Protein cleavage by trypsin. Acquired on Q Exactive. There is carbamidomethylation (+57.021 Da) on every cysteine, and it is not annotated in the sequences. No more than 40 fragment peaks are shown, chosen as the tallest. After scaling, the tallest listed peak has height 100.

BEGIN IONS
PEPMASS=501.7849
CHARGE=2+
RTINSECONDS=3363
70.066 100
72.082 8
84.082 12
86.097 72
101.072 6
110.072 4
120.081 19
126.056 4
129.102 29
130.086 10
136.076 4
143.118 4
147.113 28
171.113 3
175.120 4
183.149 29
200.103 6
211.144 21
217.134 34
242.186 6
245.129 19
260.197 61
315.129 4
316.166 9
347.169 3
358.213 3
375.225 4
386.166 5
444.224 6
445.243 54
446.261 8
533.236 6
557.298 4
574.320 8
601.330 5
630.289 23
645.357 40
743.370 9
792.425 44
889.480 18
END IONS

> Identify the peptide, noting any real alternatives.
LPFAQADLK, 99%

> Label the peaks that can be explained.
Imm-P 70.066, Imm-K-NH3 84.082, Imm-L/I 86.097, Imm-Q 101.072, Imm-F 120.081, y1-H2O 129.102, y1-NH3 130.086, y1 147.113, a2 183.149, internal AQ 200.103, b2 211.144, internal PF-CO 217.134, y2-H2O 242.186, internal PF 245.129, y2 260.197, internal QAD 315.129, internal PFA 316.166, internal FAQ 347.169, b3 358.213, y3 375.225, internal AQAD 386.166, internal PFAQ 444.224, y8++ 445.243, y4 446.261, y5 574.320, internal PFAQAD 630.289, y6 645.357, b7 743.370, y7 792.425, y8 889.480

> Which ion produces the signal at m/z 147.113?
m/z 147.113 represents y1, namely the last residue (K), charge 1+.

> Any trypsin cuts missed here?
Zero.